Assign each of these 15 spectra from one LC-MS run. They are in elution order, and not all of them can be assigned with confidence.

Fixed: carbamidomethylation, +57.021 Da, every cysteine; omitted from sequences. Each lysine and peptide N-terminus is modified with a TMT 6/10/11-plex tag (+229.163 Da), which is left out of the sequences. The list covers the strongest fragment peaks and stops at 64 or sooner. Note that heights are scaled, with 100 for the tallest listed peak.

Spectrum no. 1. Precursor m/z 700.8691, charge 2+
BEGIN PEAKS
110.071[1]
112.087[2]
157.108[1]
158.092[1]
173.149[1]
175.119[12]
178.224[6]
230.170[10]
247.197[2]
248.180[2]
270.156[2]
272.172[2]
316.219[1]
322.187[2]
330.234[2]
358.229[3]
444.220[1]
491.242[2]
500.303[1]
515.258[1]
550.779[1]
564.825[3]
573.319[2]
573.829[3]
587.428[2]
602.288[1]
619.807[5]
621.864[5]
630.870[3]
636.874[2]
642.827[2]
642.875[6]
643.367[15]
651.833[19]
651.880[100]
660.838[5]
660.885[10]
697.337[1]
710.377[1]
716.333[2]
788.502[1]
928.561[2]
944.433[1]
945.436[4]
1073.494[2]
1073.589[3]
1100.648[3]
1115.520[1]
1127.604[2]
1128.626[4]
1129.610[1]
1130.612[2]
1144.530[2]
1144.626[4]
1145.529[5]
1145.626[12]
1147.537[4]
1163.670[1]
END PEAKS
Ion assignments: 112.087: immonium R-NH3, 157.108: y1-H2O, 158.092: y1-NH3, 175.119: y1, 230.170: cleaved tag, 444.220: y4-H3PO4, 500.303: b6-H3PO4^2, 515.258: y5-H3PO4, 564.825: b7-H3PO4^2, 587.428: b1, 602.288: y6-H3PO4, 651.880: prec-H3PO4^2, 716.333: y7-H3PO4, 788.502: b3, 928.561: b5-H3PO4, 1128.626: b7-H3PO4
Sequences that fit:
1) KNSAS[Phospho]AER: secure
Mass error: +0.7 ppm; From protein: RNA-binding protein 15 (Rbm15, Q0VBL3); Order taken from the database: N2-S3, A4-E7

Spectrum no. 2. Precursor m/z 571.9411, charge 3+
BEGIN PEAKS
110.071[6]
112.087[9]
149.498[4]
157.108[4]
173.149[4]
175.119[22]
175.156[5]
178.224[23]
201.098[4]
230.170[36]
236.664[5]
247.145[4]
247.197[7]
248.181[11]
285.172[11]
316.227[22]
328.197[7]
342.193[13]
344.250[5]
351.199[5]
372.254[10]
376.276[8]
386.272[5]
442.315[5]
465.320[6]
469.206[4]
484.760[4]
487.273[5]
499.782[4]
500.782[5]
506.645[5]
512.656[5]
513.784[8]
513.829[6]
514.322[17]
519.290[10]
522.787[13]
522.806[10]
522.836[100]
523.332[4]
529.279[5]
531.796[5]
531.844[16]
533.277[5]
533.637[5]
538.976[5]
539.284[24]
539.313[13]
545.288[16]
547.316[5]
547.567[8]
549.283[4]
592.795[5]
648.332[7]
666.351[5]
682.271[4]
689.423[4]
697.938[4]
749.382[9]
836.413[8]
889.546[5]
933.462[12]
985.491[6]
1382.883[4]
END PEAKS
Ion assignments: 112.087: immonium R-NH3, 157.108: y1-H2O, 175.119: y1, 230.170: cleaved tag, 285.172: b3-H3PO4^2, 342.193: b4-H3PO4^2, 386.272: b1, 484.760: b7-H3PO4^2, 519.290: y5, 539.284: prec-H3PO4^3, 549.283: b8-H3PO4^2, 592.795: b9-H3PO4^2, 648.332: y6, 749.382: y7, 836.413: y8, 933.462: y9
Sequences that fit:
1) RNS[Phospho]NPSTESVSAR: secure
Mass error: -1.8 ppm; From protein: Uncharacterized protein C4orf54 homolog (E0CYV9); Order taken from the database: N2-N4, S9-A12

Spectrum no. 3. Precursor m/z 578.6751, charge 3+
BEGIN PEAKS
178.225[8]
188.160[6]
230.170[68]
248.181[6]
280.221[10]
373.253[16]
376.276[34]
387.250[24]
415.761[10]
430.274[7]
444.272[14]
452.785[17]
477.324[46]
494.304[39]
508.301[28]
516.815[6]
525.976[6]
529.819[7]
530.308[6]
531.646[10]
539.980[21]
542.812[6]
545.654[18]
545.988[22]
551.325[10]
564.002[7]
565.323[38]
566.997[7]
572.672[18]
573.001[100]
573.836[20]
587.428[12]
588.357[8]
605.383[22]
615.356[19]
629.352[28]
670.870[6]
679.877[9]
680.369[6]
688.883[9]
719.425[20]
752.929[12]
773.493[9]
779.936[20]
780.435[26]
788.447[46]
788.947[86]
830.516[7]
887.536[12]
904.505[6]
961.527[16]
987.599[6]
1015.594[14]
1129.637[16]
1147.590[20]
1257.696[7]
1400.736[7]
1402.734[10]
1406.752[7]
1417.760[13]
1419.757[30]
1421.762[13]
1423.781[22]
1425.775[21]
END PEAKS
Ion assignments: 230.170: cleaved tag, 376.276: y1, 387.250: b3^2, 415.761: b4^2, 444.272: b5^2, 477.324: y2, 508.301: b6^2, 565.323: b7^2, 572.672: prec-H2O^3, 573.001: prec-NH3^3, 587.428: b1, 588.357: y3-NH3, 605.383: y3, 629.352: b8^2, 670.870: b9-H2O^2, 679.877: b9^2, 719.425: y4, 773.493: b3, 830.516: b4, 887.536: b5, 904.505: y6, 961.527: y7, 987.599: a6, 1015.594: b6, 1129.637: b7, 1147.590: y9, 1257.696: b8
Sequences that fit:
1) KGEGGQNQTK: secure
Mass error: -0.3 ppm; From protein: Ribosome-binding protein 1 (Rrbp1, Q99PL5); Order taken from the database: G2-E3

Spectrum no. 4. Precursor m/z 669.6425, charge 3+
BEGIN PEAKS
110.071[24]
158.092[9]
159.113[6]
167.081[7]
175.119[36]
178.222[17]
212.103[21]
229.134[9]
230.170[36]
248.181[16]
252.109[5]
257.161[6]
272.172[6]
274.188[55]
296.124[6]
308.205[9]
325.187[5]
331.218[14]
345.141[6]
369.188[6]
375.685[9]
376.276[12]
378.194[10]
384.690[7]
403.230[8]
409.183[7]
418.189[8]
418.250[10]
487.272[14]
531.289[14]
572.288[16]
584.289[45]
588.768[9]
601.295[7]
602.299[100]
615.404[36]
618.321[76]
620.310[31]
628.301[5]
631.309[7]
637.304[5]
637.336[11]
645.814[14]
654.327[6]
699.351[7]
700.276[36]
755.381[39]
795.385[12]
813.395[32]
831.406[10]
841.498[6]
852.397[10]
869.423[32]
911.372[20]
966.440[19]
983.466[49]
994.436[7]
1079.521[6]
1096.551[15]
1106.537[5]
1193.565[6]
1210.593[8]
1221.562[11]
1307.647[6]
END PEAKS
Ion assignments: 110.071: immonium H, 158.092: y1-NH3, 175.119: y1, 212.103: int PN, 230.170: cleaved tag, 252.109: int NH, 257.161: y2-NH3, 274.188: y2, 325.187: int PNL, 331.218: b1, 345.141: int SQE, 369.188: y6-H2O^2, 378.194: y6^2, 403.230: y3, 418.250: b2, 487.272: b3-H3PO4, 531.289: y4, 601.295: y5-NH3, 602.299: b4-H3PO4, 618.321: y5, 645.814: y11-NH3^2, 654.327: y11^2, 699.351: b5-H3PO4, 700.276: b4, 755.381: y6, 813.395: b6-H3PO4, 852.397: y7-NH3, 869.423: y7, 911.372: b6, 966.440: y8-NH3, 983.466: y8, 1079.521: y9-NH3, 1096.551: y9, 1193.565: y10-NH3, 1210.593: y10, 1307.647: y11
Sequences that fit:
1) TSS[Phospho]DPNLNNHSQEVR: probable
Mass error: -0.0 ppm; From protein: Phosphatidylinositol-3,5-bisphosphate 3-phosphatase MTMR4 (Mtmr4, Q91XS1); Order taken from the database: S3-D4

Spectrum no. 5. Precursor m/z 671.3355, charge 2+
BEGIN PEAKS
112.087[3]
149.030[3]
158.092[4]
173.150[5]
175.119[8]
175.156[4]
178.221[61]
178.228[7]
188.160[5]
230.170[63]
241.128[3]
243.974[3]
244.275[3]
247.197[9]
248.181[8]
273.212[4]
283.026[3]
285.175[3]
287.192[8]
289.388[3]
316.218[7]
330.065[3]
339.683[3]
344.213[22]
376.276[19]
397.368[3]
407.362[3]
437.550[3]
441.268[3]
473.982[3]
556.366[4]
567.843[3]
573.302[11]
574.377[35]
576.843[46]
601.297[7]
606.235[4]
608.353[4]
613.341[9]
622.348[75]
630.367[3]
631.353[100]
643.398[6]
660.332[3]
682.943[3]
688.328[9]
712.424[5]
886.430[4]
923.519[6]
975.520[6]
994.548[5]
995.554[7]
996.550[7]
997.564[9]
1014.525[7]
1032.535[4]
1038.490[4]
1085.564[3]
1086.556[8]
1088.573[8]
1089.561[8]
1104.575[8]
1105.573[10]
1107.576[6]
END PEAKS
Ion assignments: 230.170: cleaved tag, 287.192: b1, 316.218: a2, 344.213: b2, 376.276: y1, 441.268: b3, 556.366: y3-H2O, 573.302: a4, 574.377: y3, 601.297: b4, 622.348: prec-H3PO4^2, 643.398: y4-H3PO4
Sequences that fit:
1) GGPCS[Phospho]PTK: probable
Mass error: -0.1 ppm; From protein: Membrane-associated guanylate kinase, WW and PDZ domain-containing protein 3 (Magi3, Q9EQJ9); Order taken from the database: P6-T7

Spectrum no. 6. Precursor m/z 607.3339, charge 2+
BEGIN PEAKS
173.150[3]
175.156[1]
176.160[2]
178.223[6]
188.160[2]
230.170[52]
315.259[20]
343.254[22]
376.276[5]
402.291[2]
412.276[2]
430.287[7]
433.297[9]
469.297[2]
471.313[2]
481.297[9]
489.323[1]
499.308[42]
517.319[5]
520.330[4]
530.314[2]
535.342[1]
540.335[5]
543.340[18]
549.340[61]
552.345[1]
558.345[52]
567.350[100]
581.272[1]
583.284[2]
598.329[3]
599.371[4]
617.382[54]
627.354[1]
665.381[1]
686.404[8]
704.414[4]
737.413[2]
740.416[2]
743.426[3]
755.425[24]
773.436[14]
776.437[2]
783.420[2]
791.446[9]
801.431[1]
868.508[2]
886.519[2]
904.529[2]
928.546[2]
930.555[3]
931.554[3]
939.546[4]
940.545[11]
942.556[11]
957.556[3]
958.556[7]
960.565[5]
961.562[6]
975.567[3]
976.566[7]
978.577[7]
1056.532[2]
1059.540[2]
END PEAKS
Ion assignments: 230.170: cleaved tag, 315.259: a1, 343.254: b1, 376.276: y1, 402.291: a2, 412.276: b2-H2O, 430.287: b2, 433.297: y2, 499.308: b3-H3PO4, 520.330: y3, 558.345: prec-H3PO4^2, 598.329: prec-H2O^2, 599.371: y4-H2O, 617.382: y4, 686.404: y5-H3PO4, 740.416: b6-H3PO4, 773.436: y6-H3PO4
Sequences that fit:
1) ISS[Phospho]PSGK: probable
2) IS[Phospho]SPSGK: outside chance
These differ only in where the modification sits.
Mass error: +0.9 ppm; From protein: AHNAK nucleoprotein (Ahnak, E9Q616); Order taken from the database: none

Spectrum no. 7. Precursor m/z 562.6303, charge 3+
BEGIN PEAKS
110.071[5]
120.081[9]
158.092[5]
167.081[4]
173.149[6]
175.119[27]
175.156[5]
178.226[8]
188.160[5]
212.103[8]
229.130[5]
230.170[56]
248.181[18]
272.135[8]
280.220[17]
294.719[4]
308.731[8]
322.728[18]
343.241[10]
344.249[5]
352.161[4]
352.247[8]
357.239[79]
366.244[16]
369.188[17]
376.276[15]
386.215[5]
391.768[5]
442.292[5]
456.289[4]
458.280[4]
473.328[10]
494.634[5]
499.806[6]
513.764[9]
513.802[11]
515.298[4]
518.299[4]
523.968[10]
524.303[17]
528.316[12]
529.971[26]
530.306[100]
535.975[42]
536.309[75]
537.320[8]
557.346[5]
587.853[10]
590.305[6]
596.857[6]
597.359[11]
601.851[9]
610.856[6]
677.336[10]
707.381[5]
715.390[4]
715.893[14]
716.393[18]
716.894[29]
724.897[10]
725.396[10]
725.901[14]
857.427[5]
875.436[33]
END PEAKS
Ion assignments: 120.081: immonium F, 158.092: y1-NH3, 175.119: y1, 230.170: cleaved tag, 272.135: y2-NH3, 322.728: b2^2, 357.239: b3-H3PO4^2, 369.188: y3-NH3, 386.215: y3, 456.289: b5-H3PO4^2, 499.806: b6-H3PO4^2, 528.316: b7-H3PO4^2, 529.971: prec-H3PO4^3, 590.305: y5, 601.851: b8-H3PO4^2, 677.336: y6, 857.427: y8-H2O, 875.436: y8
Sequences that fit:
1) KGS[Phospho]PTSGFPNR: secure
Mass error: -0.8 ppm; From protein: Protein FAM83H (Fam83h, Q148V8); Order taken from the database: K1-G2, P4-T5, G7-F8, P9-N10

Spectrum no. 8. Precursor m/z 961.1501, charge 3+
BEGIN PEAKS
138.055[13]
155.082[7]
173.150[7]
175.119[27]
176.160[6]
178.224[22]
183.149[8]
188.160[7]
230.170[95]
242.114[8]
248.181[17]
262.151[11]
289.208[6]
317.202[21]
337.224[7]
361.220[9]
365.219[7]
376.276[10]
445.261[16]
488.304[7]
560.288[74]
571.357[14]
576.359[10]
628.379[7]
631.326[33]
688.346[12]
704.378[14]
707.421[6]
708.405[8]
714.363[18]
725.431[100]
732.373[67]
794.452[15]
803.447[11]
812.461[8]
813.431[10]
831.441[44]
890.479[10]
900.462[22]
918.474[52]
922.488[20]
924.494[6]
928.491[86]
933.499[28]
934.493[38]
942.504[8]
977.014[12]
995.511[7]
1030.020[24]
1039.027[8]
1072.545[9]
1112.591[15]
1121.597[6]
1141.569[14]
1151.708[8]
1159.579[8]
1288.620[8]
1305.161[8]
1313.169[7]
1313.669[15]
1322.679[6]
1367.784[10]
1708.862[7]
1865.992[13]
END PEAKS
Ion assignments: 155.082: int PG, 175.119: y1, 230.170: cleaved tag, 242.114: int SPG, 262.151: y2, 289.208: a1, 317.202: b1, 361.220: y3, 365.219: int PGPI, 445.261: b2, 560.288: b3, 571.357: y5, 576.359: y9-H3PO4^2, 628.379: y6, 631.326: b4, 704.378: a5, 707.421: y7-H2O, 708.405: y7-NH3, 714.363: b5-H2O, 725.431: y7, 732.373: b5, 794.452: y8-H3PO4, 803.447: a6, 813.431: b6-H2O, 831.441: b6, 890.479: a7, 900.462: b7-H2O, 918.474: b7, 928.491: prec-H3PO4^3, 933.499: y16-H3PO4^2, 977.014: y17-H3PO4^2, 995.511: b15^2, 1030.020: b16-H3PO4^2, 1072.545: b9, 1112.591: y20-H3PO4^2, 1141.569: b10-H2O, 1151.708: y9-H3PO4, 1159.579: b10, 1288.620: b11, 1367.784: y11-H3PO4, 1865.992: y16-H3PO4
Sequences that fit:
1) SQDATVSPGSEQSEKS[Phospho]PGPIVSR: secure
Mass error: +0.4 ppm; From protein: Zinc finger C3HC-type protein 1 (Zc3hc1, Q80YV2); Order taken from the database: P8-G9, Q12-K15, P19-I20

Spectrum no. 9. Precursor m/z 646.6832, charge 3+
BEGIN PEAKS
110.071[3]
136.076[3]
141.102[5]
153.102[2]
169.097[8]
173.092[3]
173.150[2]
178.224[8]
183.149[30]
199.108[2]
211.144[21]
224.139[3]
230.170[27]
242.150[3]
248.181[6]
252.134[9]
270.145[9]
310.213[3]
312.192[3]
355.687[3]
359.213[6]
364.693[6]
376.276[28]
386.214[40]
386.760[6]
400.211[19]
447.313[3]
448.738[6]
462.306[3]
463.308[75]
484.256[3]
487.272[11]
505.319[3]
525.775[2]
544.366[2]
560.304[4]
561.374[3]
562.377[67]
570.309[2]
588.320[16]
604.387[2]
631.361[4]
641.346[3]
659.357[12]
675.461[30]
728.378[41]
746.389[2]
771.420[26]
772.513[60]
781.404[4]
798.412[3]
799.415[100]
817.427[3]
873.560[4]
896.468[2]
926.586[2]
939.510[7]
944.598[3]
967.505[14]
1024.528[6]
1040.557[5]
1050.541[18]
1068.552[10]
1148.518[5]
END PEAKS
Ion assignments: 141.102: int AP-CO, 169.097: int AP, 173.092: int TA, 183.149: int PL-CO, 199.108: int TP, 211.144: int PL, 230.170: cleaved tag, 252.134: int PAT-H2O, 270.145: int PAT, 310.213: int PLV, 312.192: int TPL, 359.213: b1, 376.276: y1, 386.760: y5^2, 463.308: y2, 487.272: b2, 544.366: y3-H2O, 562.377: y3, 570.309: b3-H2O, 588.320: b3, 631.361: a4, 641.346: b4-H2O, 659.357: b4, 675.461: y4, 728.378: b5-H3PO4, 772.513: y5, 799.415: b6-H3PO4, 873.560: y6, 896.468: b7-H3PO4, 926.586: y7-H2O, 944.598: y7, 967.505: b8-H3PO4, 1068.552: b9-H3PO4, 1148.518: b9-H2O
Sequences that fit:
1) EQTAS[Phospho]APATPLVSK: secure
Mass error: +0.1 ppm; From protein: Cordon-bleu protein-like 1 (Cobll1, Q3UMF0); Order taken from the database: S5-P7

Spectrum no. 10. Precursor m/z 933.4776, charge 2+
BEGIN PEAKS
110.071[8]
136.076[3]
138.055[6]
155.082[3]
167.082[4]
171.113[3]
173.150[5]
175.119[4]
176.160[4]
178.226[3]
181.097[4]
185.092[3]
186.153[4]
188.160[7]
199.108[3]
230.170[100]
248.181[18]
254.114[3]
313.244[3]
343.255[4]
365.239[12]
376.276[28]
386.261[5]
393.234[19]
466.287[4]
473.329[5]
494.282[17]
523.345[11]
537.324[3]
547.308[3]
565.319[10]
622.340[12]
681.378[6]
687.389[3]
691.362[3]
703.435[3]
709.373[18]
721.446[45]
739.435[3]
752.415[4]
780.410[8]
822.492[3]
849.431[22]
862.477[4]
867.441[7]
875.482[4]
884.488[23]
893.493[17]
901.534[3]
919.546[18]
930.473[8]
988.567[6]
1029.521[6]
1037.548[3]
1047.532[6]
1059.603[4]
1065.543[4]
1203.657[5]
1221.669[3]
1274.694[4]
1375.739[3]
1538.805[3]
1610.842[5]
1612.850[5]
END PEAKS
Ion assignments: 136.076: immonium Y, 171.113: int PT-CO, 181.097: int PT-H2O, 199.108: int PT, 230.170: cleaved tag, 365.239: a1, 376.276: y1, 393.234: b1, 466.287: a2, 494.282: b2, 523.345: y2, 537.324: a3, 547.308: b3-H2O, 565.319: b3, 622.340: b4, 681.378: a5, 691.362: b5-H2O, 703.435: y4-H2O, 709.373: b5, 721.446: y4, 752.415: a6, 780.410: b6, 822.492: y5, 849.431: b7-H3PO4, 884.488: prec-H3PO4^2, 901.534: y6-H2O, 919.546: y6, 988.567: y7-H3PO4, 1047.532: b9-H3PO4, 1059.603: y8-H3PO4, 1203.657: y10-H3PO4, 1274.694: y11-H3PO4, 1375.739: y12-H3PO4
Sequences that fit:
1) YTAGSAS[Phospho]PTPTFK: secure
Mass error: +1.5 ppm; From protein: Bridge-like lipid transfer protein family member 1 (Bltp1, A2AAE1); Order taken from the database: P10-T11

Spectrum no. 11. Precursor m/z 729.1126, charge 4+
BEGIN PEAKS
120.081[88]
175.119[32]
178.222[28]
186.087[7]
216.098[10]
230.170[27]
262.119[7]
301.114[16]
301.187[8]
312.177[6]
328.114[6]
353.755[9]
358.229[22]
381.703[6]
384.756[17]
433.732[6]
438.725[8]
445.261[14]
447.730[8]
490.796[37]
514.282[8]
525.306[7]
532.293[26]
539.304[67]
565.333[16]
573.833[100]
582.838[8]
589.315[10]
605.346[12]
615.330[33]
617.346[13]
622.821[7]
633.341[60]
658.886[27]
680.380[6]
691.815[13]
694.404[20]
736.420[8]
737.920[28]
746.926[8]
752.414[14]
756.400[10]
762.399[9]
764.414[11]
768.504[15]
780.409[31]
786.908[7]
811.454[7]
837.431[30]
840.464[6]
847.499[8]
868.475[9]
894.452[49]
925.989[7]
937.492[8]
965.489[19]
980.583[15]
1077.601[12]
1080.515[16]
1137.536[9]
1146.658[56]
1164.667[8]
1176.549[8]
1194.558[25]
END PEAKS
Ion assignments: 120.081: immonium F, 175.119: y1, 186.087: int GGA, 216.098: int SAG, 230.170: cleaved tag, 262.119: int FGG, 301.114: int GGAD, 312.177: y2, 358.229: b1, 384.756: y4^2, 445.261: b2, 490.796: y6^2, 514.282: b3-H2O, 525.306: y7-H3PO4^2, 532.293: b3, 573.833: y8-H3PO4^2, 605.346: a4, 615.330: b4-H2O, 622.821: y8^2, 633.341: b4, 658.886: y10-H3PO4^2, 694.404: y11-H3PO4^2, 737.920: y12-H3PO4^2, 752.414: a5, 762.399: b5-H2O, 768.504: y4, 780.409: b5, 786.908: y12^2, 811.454: y13-H3PO4^2, 837.431: b6, 868.475: y15-H3PO4^2, 894.452: b7, 925.989: y16-H3PO4^2, 937.492: a8, 965.489: b8, 980.583: y6, 1080.515: b9, 1137.536: b10, 1146.658: y8-H3PO4, 1176.549: b11-H2O, 1194.558: b11
Sequences that fit:
1) QSSTFGGADGGFSAGIPS[Phospho]PDKVHR: secure
Mass error: -0.4 ppm; From protein: UV radiation resistance-associated protein (Uvrag, Q8K245); Order taken from the database: S13-I16, P17-S18, P19-D20, K21-V22

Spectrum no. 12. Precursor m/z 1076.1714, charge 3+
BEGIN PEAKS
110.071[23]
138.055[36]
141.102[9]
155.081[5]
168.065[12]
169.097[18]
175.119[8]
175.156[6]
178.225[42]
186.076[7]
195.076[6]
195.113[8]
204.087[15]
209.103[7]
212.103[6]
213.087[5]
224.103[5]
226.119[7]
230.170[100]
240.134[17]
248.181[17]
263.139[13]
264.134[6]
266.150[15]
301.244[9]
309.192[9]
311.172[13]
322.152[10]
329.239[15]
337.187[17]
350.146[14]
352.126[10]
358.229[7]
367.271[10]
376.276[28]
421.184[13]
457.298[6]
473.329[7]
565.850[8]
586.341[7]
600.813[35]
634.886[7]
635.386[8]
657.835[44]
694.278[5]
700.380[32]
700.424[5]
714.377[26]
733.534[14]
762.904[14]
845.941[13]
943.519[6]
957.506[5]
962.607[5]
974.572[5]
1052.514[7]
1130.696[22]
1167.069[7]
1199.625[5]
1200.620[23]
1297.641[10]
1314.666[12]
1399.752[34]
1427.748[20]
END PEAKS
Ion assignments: 110.071: immonium H, 230.170: cleaved tag, 263.139: y2, 301.244: a1, 329.239: b1, 350.146: int PDH, 421.184: int PDHA, 600.813: b10^2, 657.835: b11^2, 714.377: b12^2, 762.904: b13^2, 845.941: b15-H3PO4^2, 1052.514: b20-H3PO4^2, 1167.069: b22-H3PO4^2, 1200.620: b10, 1297.641: b11-NH3, 1314.666: b11, 1399.752: a12, 1427.748: b12
Sequences that fit:
1) VVGGRENGSDNLPPS[Phospho]PGSGDQTLPDHAPF: probable
Mass error: -0.2 ppm; From protein: Tumor protein D54 (Tpd52l2, Q9CYZ2); Order taken from the database: V2-D10, P14-A27, P28-F29

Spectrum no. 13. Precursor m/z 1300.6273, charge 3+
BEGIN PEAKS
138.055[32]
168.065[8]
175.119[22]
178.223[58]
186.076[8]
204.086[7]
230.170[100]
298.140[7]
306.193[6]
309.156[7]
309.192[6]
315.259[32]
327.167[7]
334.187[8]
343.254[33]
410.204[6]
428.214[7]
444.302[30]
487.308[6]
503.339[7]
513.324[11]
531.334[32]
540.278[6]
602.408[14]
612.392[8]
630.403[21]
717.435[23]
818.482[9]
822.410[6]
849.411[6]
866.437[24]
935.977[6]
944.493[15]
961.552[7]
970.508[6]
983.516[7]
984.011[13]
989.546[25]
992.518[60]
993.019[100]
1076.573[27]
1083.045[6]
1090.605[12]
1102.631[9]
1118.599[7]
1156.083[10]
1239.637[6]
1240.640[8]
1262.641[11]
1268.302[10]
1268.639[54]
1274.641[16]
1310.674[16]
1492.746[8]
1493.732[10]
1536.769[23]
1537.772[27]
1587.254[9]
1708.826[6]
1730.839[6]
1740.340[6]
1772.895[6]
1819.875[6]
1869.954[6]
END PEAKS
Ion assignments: 175.119: y1, 230.170: cleaved tag, 298.140: int PEA, 309.156: int PTQ-H2O, 315.259: a1, 327.167: int PTQ, 343.254: b1, 428.214: int PTQT, 444.302: b2, 503.339: a3, 513.324: b3-H2O, 531.334: b3, 540.278: y4, 602.408: a4, 612.392: b4-H2O, 630.403: b4, 717.435: b5, 818.482: b6, 849.411: y7-NH3, 866.437: y7, 961.552: a8, 983.516: y17-H2O^2, 984.011: y17-NH3^2, 989.546: b8, 992.518: y17^2, 993.019: y17^2+i, 1076.573: y9, 1102.631: b9, 1239.637: y10, 1240.640: y10+i, 1310.674: y11, 1492.746: b12, 1536.769: y13, 1537.772: y13+i, 1772.895: y15-NH3, 1869.954: y16-NH3
Sequences that fit:
1) ITSVSTGNLCTEEQS[Phospho]PPPRPEAYPIPTQTYTR: secure
Mass error: -1.3 ppm; From protein: Afadin (Afdn, Q9QZQ1); Order taken from the database: G7-N8, C10-E12, E13-S15, P16-R19, P20-E21, P24-I25, P26-Q28, T29-T31

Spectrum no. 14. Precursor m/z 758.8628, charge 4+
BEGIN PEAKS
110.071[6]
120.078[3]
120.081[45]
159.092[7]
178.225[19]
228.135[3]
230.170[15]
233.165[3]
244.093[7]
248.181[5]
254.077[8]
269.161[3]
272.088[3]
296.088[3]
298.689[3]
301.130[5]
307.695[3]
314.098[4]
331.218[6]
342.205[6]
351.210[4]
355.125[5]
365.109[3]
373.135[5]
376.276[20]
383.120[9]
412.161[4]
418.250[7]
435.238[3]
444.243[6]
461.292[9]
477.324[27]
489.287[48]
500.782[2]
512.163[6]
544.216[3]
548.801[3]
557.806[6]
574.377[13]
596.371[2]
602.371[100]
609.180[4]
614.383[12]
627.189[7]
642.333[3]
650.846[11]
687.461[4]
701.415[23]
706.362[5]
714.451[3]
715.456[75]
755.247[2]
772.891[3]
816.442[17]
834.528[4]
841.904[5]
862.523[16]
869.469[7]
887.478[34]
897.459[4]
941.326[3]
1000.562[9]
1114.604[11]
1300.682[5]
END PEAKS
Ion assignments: 110.071: immonium H, 120.081: immonium F, 159.092: immonium W, 228.135: int NI, 230.170: cleaved tag, 244.093: int DQ, 298.689: y3-H2O^2, 301.130: int WN, 307.695: y3^2, 331.218: b1, 342.205: y4-H2O^2, 351.210: y4^2, 355.125: int EDQ-H2O, 373.135: int EDQ, 376.276: y1, 418.250: b2, 435.238: y6-H2O^2, 444.243: y6^2, 461.292: a3, 477.324: y2, 489.287: b3, 500.782: y7^2, 544.216: int DQWN, 548.801: y8-H2O^2, 557.806: y8^2, 574.377: a4, 596.371: y3-H2O, 602.371: b4, 614.383: y3, 642.333: y9-NH3^2, 650.846: y9^2, 687.461: a5, 701.415: y4, 706.362: y10-NH3^2, 715.456: b5, 816.442: y5, 834.528: a6, 862.523: b6, 869.469: y6-H2O, 887.478: y6, 1000.562: y7, 1114.604: y8, 1300.682: y9
Sequences that fit:
1) TSALLFSS[Phospho]DEEDQWNIADSHTK: uncertain
2) TSALLFS[Phospho]SDEEDQWNIADSHTK: outside chance
These differ only in where the modification sits.
From protein: WASH complex subunit 2 (Washc2, Q6PGL7)

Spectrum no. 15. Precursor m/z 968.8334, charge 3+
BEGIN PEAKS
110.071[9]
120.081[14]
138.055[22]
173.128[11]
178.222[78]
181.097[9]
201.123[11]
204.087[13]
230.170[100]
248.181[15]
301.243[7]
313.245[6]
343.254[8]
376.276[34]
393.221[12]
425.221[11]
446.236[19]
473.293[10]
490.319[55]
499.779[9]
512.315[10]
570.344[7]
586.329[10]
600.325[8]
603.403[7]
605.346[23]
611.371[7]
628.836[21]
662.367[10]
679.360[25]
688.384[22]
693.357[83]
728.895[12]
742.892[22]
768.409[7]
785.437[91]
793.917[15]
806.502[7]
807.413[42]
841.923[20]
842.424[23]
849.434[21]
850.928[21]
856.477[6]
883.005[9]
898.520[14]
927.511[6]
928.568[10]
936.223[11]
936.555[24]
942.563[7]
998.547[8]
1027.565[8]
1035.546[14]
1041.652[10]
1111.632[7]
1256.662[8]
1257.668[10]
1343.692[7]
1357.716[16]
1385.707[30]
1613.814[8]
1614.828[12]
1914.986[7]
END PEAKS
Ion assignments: 120.081: immonium F, 173.128: int SI-CO, 201.123: int SI, 230.170: cleaved tag, 343.254: b1, 376.276: y1, 393.221: y5-CH4SO^2, 425.221: y5^2, 473.293: y2-NH3, 490.319: y2, 600.325: b8^2, 605.346: y3, 611.371: b3-NH3, 628.836: b9^2, 688.384: y4-CH4SO, 693.357: b10^2, 742.892: b11^2, 785.437: y5-CH4SO, 807.413: b12^2, 841.923: b13-H2O^2, 842.424: b13-H2O^2+i, 849.434: y5, 850.928: b13^2, 898.520: y6-CH4SO, 1027.565: y7-CH4SO, 1035.546: b7-NH3, 1256.662: b9, 1257.668: b9+i, 1357.716: a10, 1385.707: b10, 1613.814: b12, 1614.828: b12+i
Sequences that fit:
1) IREYFGGFGEVESIELPM[Oxidation]DNK: secure
Mass error: +0.1 ppm; From protein: Heterogeneous nuclear ribonucleoprotein D0 (Hnrnpd, Q60668); Order taken from the database: R2-F8, I14-L16, P17-M18

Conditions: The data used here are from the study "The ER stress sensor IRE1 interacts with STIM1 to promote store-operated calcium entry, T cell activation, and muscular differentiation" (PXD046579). Species of origin: Mus musculus. Phosphoproteomic comparison of IRE1 knockout mouse embryonic fibroblasts with knockout cells re-expressing HA-tagged IRE1, grown in 25 mM glucose medium. Biological replicates of both genotypes were TMT-labelled, pooled and analysed in a single multiplexed run after phosphopeptide enrichment. Lysis, trypsin digestion, TMT labelling, pooling, Fe-NTA phosphopeptide enrichment; nanoLC C18 180 min gradient on Orbitrap Fusion Lumos, DDA with HCD MS2 in Orbitrap. Sample details: strain: mouse embryonic fibroblasts; material: cells; medium: 25 mM glucose medium; extract: Fe-NTA phosphopeptide enrichment; mixed genotypes: IRE1 knockout and IRE1 knockout with IRE1-HA re-expression. Enzyme used for proteolysis: trypsin. Mass spectrometer: Orbitrap Fusion Lumos. Fragmentation method: HCD.